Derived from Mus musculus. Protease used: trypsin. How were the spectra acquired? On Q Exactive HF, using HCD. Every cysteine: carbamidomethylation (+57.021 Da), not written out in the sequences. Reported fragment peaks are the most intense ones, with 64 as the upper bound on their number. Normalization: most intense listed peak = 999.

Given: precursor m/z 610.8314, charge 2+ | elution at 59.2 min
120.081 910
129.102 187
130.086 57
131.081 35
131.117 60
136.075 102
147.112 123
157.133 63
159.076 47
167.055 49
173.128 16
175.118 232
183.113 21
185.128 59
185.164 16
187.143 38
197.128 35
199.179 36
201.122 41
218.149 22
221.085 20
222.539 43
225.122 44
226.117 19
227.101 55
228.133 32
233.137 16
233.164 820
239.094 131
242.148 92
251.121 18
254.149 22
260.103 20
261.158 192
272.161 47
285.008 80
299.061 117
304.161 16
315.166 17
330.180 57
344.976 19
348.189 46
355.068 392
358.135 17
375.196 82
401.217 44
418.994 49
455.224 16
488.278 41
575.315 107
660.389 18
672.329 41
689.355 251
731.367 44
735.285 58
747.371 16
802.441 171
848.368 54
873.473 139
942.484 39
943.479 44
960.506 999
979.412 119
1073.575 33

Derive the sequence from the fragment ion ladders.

For the precursor at m/z 610.8314 in charge state 2+, the neutral mass is 1219.648 Da.

y ladder, starting at 19.018 for water plus a proton, read from the C-terminus:
y1 175.118: +156.100 = R
y2 304.161: +129.043 = E
y3 375.196: +71.035 = A
y4 488.278: +113.082 = L/I
y5 575.315: +87.037 = S
y6 689.355: +114.040 = N
y7 802.441: +113.086 = L/I
y8 873.473: +71.032 = A
y9 960.506: +87.033 = S
Subtracting the last y ion from MH+: 260.15 = maybe F + L/I; order not shown

b series, reading in from the N-terminus, initial value a proton (1.007):
b2 261.158: +260.151 = maybe F + L/I; order not shown
b3 348.189: +87.031 = S

These singly charged ions give only part of the sequence: [260.151]SALNSLAER. Read L as L or I.

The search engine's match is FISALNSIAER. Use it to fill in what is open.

Gap 260.151 -> FI (260.152)
The peptide's calculated mass is 1219.656 Da.

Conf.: 0.99
Annotation: y1 at 175.118 | y2 at 304.161 | y3 at 375.196 | y4 at 488.278 | y5 at 575.315 | y6 at 689.355 | y7 at 802.441 | y8 at 873.473 | y9 at 960.506 | b2 at 261.158 | b3 at 348.189 | y6-NH3 at 672.329 | y9-NH3 at 943.479 | b3-H2O at 330.180 | b4-H2O at 401.217 | a2 at 233.164 | int(SA-CO) at 131.081 | int(AL-CO) at 157.133 | int(SA) at 159.076 | int(IS-CO) at 173.128 | int(IS-H2O) at 183.113 | int(AL) at 185.128 | int(IS) at 201.122 | int(LN) at 228.133 | int(ISA-H2O) at 254.149 | int(ISA) at 272.161 | int(LNS) at 315.166 | imm. F at 120.081